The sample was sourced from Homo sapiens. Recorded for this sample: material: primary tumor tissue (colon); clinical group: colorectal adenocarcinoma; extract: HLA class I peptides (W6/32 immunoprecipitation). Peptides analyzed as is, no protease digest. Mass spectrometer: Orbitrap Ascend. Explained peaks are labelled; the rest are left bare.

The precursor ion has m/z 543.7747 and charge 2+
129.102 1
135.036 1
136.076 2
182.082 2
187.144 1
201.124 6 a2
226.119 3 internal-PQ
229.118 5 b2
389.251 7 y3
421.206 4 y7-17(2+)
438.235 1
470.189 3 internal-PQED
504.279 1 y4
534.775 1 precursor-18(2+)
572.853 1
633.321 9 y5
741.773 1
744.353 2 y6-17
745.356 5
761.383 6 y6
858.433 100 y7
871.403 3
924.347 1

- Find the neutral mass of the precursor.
  Take the m/z, subtract 1.00728, multiply what remains by 2, and you get 1085.535 Da.

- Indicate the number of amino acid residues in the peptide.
  The peptide is 9 residues long.

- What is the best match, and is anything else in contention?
  1. VEPQEDTRL, 99%